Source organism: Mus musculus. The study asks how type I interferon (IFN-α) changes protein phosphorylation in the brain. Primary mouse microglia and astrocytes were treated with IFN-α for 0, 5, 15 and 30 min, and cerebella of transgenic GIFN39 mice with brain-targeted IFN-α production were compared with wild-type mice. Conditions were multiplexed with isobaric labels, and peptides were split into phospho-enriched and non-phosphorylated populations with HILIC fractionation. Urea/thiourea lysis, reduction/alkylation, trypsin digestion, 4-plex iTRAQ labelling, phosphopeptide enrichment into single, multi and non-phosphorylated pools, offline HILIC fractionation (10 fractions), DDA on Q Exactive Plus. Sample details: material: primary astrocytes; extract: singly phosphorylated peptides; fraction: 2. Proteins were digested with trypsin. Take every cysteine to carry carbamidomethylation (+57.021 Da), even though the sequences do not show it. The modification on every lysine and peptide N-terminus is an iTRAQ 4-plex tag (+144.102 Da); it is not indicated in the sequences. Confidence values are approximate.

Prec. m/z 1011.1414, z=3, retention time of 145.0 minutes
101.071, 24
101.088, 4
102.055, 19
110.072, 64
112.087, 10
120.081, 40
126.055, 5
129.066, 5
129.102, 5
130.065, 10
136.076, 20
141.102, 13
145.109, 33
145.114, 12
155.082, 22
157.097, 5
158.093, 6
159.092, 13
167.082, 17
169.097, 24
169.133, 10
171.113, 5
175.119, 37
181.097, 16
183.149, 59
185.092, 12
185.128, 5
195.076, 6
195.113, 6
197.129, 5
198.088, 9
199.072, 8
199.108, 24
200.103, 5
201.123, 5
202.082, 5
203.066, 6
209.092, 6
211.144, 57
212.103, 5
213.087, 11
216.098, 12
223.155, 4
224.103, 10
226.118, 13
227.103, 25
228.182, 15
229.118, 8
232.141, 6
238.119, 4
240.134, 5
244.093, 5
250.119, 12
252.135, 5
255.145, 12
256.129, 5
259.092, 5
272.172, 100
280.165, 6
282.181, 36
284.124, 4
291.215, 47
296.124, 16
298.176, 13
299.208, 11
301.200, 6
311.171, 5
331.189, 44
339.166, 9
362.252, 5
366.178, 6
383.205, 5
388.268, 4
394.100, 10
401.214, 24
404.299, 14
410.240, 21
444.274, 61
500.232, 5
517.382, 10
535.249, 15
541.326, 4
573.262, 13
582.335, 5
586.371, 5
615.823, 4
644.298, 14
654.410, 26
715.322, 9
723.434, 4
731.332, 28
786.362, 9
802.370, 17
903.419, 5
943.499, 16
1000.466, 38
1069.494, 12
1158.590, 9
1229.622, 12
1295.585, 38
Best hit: WIPLSSDSQAPLAQPES[+79.9663]PTASAGDEPR 0.99
Molecular formula: C125[13C]3H200N34[15N]O48P
Calculated monoisotopic mass: 3030.4094 Da
Error: -2.3 ppm
Cleavages seen: 16 of 26
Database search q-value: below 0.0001
Order not shown by the fragments: S5-D7, S8-Q9, P11-S17, G23-D24
Peaks accounted for: y1 175.119 | y2 272.172 | y3 401.214 | y5 573.262 | y6 644.298 | y7 731.332 | y8 802.370 | y9 903.419 | y10 1000.466 | b1 331.189 | b2 444.274 | b3 541.326 | b4 654.410 | b7 943.499 | b9 1158.590 | b10 1229.622 | y1-NH3 158.093 | y2-NH3 255.145 | y3-H2O 383.205 | y11-H3PO4 1069.494 | y11-H3PO4++ 535.249 | y13-H3PO4 1295.585 | b5-H2O 723.434 | internal SAG-H2O 198.088 | internal SAG 216.098 | internal AGD 244.093 | internal PLS-H2O 280.165 | internal APL 282.181 | internal PLS 298.176 | internal PES[+79.9663] 394.100 | internal QAPL 410.240 | internal PLSSD 500.232 | immonium Q 101.071 | immonium E 102.055 | immonium R-NH3 112.087 | immonium W 159.092 | intact tag 145.109